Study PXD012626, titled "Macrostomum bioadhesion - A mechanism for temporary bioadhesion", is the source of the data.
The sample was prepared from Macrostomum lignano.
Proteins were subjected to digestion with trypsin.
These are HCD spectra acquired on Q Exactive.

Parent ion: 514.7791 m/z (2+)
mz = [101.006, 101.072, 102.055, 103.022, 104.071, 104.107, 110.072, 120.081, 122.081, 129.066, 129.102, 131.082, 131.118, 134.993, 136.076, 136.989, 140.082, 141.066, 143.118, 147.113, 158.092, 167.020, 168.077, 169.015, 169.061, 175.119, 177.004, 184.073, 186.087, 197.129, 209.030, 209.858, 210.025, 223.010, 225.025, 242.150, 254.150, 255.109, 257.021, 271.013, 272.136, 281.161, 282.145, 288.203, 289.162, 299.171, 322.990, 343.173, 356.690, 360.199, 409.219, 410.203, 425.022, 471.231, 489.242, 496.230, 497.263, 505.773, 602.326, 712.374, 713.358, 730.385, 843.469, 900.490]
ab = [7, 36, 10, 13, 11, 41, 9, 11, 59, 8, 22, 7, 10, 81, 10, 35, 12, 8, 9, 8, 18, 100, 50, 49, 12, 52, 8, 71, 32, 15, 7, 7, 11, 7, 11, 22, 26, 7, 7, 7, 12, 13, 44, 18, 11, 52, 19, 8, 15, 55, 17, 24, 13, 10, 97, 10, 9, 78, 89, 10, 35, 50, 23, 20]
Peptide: QGLQIEANR
Est. probability: 99%
Elemental formula: C42H73N15O15; Calculated monoisotopic mass: 1027.5411 Da; Bonds covered: 8 of 8
Labelled peaks:
175.119 → y1
289.162 → y2
360.199 → y3
489.242 → y4
602.326 → y5
730.385 → y6
843.469 → y7
900.490 → y8
186.087 → b2
299.171 → b3
272.136 → y2-NH3
343.173 → y3-NH3
471.231 → y4-H2O
712.374 → y6-H2O
713.358 → y6-NH3
356.690 → y6-H2O(2+)
168.077 → b2-H2O
169.061 → b2-NH3
281.161 → b3-H2O
282.145 → b3-NH3
409.219 → b4-H2O
410.203 → b4-NH3
101.072 → a1
158.092 → a2
505.773 → prec-H2O(2+)
242.150 → int(LQ)
102.055 → immonium E